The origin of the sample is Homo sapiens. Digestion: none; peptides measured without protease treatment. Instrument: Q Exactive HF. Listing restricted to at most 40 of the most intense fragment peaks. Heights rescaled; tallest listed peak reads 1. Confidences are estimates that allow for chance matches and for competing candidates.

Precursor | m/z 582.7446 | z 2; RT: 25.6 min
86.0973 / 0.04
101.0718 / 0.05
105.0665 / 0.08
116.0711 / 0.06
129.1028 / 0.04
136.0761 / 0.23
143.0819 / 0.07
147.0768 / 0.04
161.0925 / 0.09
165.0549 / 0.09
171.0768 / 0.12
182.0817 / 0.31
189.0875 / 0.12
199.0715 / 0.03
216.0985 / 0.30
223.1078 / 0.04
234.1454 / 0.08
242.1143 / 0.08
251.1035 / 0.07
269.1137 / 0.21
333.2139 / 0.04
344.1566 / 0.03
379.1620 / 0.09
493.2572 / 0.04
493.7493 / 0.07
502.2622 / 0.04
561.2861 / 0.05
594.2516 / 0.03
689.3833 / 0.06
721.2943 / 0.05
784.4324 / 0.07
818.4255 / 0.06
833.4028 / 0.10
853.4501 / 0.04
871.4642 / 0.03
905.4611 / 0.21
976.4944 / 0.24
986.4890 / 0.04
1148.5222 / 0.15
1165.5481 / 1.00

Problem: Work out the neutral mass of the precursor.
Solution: The value is 1163.475 Da, the product of (m/z − 1.00728) and 2.

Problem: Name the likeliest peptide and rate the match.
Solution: {"SQYSQQSSSY": "firm"}

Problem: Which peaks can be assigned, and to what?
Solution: 101.0718 -> immonium Q | 136.0761 -> immonium Y | 182.0817 -> y1+ | 199.0715 -> b2-NH3+ | 216.0985 -> b2+ | 251.1035 -> y2-H2O+ | 269.1137 -> y2+ | 344.1566 -> int(SQQ) | 379.1620 -> b3+ | 594.2516 -> b5+

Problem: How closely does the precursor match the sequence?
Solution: The expected m/z is 582.7438, making the error +1.3 ppm.

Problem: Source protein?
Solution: RNA-binding protein EWS (EWSR1, Q01844), residues 252 to 261.

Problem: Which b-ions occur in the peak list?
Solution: b2, b3 and b5.

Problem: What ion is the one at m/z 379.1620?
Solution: m/z 379.1620 is assigned as b3+, that is, the first 3 residues (SQY), charge 1+.